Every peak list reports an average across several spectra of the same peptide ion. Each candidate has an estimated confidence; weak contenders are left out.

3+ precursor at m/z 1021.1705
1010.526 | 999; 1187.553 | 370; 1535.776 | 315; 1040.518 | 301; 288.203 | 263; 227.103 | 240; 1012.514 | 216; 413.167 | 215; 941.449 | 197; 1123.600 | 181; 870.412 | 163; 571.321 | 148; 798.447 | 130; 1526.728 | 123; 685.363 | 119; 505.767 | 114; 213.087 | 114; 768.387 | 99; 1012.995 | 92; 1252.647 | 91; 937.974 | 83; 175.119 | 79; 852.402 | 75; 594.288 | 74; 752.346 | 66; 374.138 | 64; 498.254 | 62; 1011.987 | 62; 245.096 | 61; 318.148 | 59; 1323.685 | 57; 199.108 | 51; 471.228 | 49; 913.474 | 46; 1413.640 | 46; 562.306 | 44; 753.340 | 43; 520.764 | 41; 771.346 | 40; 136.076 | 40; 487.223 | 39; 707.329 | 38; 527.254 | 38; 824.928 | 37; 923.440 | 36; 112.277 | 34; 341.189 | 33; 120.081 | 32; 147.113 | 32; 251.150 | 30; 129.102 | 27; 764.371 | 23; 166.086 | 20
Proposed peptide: IHTSAC[Carbamidomethyl]TVAVM[Oxidation]PELPDAELPDINPADLR, probability 99%
Modified residues: carbamidomethylation on C6 and oxidation on M11 | Calculated mass: 3060.4896 Da | Matched intensity: 91% | Bond coverage: 18 of 27 | Order not shown by the fragments: I1-H2, T3-T7, P12-E13, P15-D16, P24-D26
Fragment annotation: 175.119 (y1); 199.108 (int PE-CO); 213.087 (int PD); 227.103 (int PE); 245.096 (int M[Oxidation]P); 251.150 (b2); 288.203 (y2); 318.148 (int AVM[Oxidation]); 374.138 (int M[Oxidation]PE); 413.167 (int PDAE); 471.228 (b9²⁺); 487.223 (int M[Oxidation]PEL); 505.767 (y9²⁺); 520.764 (b10²⁺); 562.306 (y10²⁺); 571.321 (y5); 594.288 (b11²⁺); 685.363 (y6); 707.329 (b13²⁺); 753.340 (b7-H2O); 768.387 (y14²⁺); 771.346 (b7); 798.447 (y7); 824.928 (y15²⁺); 852.402 (b8-H2O); 870.412 (b8); 913.474 (y8); 923.440 (b9-H2O); 937.974 (y17²⁺); 941.449 (b9); 1010.526 (y9); 1012.514 (a10); 1040.518 (b10); 1123.600 (y10); 1187.553 (b11); 1252.647 (y11); 1323.685 (y12); 1413.640 (b13); 1526.728 (b14); 1535.776 (y14)

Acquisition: Origin (species): Escherichia coli. Fragmented using HCD.